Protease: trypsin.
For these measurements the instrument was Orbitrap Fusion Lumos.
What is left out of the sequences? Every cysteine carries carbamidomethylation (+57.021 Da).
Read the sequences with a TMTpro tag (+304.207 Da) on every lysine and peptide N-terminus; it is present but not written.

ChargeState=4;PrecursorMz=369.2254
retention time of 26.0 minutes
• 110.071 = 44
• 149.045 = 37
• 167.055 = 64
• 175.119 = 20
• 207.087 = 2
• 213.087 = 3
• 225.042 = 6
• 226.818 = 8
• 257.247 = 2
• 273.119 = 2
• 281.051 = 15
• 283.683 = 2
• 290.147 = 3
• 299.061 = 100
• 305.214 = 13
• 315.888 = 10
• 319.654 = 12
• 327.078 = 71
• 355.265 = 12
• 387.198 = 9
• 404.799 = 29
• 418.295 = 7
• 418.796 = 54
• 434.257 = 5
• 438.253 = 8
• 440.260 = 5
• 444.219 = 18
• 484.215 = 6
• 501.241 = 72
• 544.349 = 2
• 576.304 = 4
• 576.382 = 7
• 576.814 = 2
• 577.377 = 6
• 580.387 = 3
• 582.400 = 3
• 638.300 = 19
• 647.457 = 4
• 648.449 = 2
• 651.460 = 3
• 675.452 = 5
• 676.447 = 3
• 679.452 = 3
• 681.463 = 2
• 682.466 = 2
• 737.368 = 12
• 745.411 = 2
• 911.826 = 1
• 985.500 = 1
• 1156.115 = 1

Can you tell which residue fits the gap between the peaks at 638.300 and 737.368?
Gap 99.068: valine (V), residue mass 99.068.

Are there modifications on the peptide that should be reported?
None.

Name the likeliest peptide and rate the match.
KVHGGPDR, firm

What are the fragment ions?
110.071 H immonium, 175.119 y1+, 273.119 y2-NH3+, 290.147 y2+, 305.214 tag ion, 319.654 y6++, 387.198 y3+, 418.796 b2++, 444.219 y4+, 484.215 y5-NH3+, 501.241 y5+, 544.349 b5++, 638.300 y6+, 737.368 y7+

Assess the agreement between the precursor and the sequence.
We calculate m/z 369.2250, so the error is +1.1 ppm.

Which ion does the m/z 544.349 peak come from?
It is b5++ at m/z 544.349: the first 5 residues (KVHGG), charge 2+.

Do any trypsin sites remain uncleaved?
The peptide has 1, after K1.

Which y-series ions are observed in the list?
y1, y2, y3, y4, y5, y6 and y7.